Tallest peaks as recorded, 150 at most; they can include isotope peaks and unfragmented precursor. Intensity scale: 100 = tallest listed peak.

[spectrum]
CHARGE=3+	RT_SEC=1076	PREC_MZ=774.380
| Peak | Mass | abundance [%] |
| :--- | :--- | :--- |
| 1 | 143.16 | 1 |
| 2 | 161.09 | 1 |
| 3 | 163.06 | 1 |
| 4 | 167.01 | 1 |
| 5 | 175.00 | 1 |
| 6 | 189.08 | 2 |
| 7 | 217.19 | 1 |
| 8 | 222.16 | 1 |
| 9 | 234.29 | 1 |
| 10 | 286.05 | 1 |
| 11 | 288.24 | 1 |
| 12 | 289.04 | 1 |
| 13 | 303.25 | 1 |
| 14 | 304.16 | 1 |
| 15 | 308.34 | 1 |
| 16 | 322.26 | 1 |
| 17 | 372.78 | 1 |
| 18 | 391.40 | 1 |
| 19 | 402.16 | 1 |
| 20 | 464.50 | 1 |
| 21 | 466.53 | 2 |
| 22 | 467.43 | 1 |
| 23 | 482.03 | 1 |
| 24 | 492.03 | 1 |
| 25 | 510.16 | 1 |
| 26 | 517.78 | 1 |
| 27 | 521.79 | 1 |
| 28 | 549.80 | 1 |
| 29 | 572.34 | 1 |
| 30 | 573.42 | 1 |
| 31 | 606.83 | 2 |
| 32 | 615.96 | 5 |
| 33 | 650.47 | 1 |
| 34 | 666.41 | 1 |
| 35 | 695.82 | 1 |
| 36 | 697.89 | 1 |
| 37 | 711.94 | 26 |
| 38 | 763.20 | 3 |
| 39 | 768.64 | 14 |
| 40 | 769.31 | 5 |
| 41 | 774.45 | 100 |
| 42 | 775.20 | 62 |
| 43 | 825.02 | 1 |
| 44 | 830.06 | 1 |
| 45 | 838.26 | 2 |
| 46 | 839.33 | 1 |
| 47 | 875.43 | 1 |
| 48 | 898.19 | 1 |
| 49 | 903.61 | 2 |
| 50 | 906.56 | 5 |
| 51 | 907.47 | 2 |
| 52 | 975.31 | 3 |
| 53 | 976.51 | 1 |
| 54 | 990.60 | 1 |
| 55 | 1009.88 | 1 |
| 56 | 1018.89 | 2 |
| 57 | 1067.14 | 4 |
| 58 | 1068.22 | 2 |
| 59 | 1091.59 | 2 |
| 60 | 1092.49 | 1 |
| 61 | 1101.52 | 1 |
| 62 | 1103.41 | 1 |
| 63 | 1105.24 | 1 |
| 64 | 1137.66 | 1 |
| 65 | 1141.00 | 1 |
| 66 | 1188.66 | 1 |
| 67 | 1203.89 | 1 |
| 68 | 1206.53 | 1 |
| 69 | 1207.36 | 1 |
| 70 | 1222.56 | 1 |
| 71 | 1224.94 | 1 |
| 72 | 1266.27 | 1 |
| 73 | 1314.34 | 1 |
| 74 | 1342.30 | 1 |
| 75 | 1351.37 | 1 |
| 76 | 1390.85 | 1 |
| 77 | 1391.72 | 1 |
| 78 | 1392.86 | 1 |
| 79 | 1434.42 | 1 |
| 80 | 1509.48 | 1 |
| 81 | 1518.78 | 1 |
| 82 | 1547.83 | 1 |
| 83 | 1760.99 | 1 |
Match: TSPSHHRQPSDTSETTGLVQR (prob. 0.99)
Modifications: none; Monoisotopic mass: 2320.1156 Da; Matched intensity: 28%; Bond coverage: 12 of 20; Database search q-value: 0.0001; Protein: Rho guanine nucleotide exchange factor 11 (Arhgef11, Q68FM7); Protein positions: 26-46; Species: Mus musculus
Fragment ions: 161.09 = a2; 175.00 = y1; 189.08 = b2; 466.53 = b8^2+; 510.16 = b5; 572.34 = y5; 606.83 = b11-H2O^2+; 615.96 = b11^2+; 650.47 = y17^3+; 666.41 = b12^2+; 695.82 = y13^2+; 711.94 = y19^3+; 768.64 = p-H2O^3+; 825.02 = b15^2+; 838.26 = y15^2+; 875.43 = b16^2+; 906.56 = y16^2+; 975.31 = y17^2+; 990.60 = y9; 1018.89 = y18^2+; 1067.14 = y19^2+; 1091.59 = y10; 1092.49 = y10 isotope; 1518.78 = y14

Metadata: Sample origin: Mus musculus. enzyme=trypsin. The peptide ions were fragmented by HCD; the mass spectrometer was Orbitrap Fusion Lumos. Fragment m/z values are accurate only to about 0.5.